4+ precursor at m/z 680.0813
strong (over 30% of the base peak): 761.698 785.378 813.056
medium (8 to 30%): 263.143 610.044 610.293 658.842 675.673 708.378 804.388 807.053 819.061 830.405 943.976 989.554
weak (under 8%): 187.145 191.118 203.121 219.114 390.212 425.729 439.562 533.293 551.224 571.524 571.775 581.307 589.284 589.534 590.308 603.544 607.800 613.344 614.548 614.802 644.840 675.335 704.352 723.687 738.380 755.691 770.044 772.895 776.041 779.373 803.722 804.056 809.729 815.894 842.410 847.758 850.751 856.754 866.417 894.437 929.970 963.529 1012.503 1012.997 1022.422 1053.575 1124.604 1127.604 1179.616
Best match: EGRVISHAISEHVEDAGVHSGDATLM
Conf.: 99%
Lower-ranked matches: none in contention
Formula: C113H181N35O41S
Monoisotopic mass: 2716.2875 Da
Mass error: +3.2 ppm
Bonds covered: 16 of 25
Source protein: Carbamoyl-phosphate synthase [ammonia], mitochondrial (Cps1, Q8C196)
Protein's organism: Mus musculus
Assignments: {"263.14": "y2", "390.21": "b7²⁺", "425.73": "b8²⁺", "439.56": "b12³⁺", "581.31": "b11-H2O²⁺", "590.31": "b11²⁺", "658.84": "b12²⁺", "675.34": "b19³⁺", "704.35": "b20³⁺", "708.38": "b13²⁺", "761.70": "b22³⁺", "772.90": "b14²⁺", "785.38": "b23³⁺", "819.06": "b24³⁺", "830.41": "b15²⁺", "856.75": "b25³⁺", "894.44": "b17²⁺", "943.98": "b18²⁺", "963.53": "b9", "1012.50": "b19²⁺", "1013.00": "b19²⁺ isotope", "1179.62": "b11"}

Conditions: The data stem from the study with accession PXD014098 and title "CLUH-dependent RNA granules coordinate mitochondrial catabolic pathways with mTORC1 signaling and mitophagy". The biological material was derived from Mus musculus. Proteolysis: trypsin. Tandem mass spectra were obtained on Q Exactive by means of HCD fragmentation.